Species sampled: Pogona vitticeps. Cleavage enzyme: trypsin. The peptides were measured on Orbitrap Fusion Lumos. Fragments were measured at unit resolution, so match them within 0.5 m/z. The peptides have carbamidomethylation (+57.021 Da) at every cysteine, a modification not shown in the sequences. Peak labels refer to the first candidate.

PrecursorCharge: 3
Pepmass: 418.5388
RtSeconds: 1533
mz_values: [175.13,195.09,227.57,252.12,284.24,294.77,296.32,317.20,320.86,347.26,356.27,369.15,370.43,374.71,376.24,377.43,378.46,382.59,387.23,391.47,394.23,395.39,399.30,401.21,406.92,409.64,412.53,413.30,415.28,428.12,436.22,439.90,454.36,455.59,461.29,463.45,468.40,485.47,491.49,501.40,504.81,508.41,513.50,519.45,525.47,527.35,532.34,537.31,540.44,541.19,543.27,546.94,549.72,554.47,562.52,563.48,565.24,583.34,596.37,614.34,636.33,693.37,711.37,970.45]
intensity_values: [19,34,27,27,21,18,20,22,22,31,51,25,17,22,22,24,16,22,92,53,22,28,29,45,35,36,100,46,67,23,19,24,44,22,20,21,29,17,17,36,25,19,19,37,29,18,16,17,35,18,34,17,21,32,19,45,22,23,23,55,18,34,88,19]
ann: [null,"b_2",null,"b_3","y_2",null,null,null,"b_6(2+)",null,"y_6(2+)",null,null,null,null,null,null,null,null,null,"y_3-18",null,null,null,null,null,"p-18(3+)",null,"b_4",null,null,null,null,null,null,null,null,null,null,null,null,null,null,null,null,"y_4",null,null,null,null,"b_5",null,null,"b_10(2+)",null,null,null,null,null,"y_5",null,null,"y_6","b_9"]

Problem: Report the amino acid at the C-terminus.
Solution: Lysine [K].

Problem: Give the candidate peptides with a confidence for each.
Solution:
  HGGYKPSDQHK	0.99

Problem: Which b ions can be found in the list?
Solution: b2, b3, b4, b5, b6, b9 and b10.

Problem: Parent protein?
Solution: creatine kinase (CKB, A0A6J0V223), residues 97 to 107.

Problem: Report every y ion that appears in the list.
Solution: y2, y4, y5 and y6.

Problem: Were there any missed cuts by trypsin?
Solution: There are none.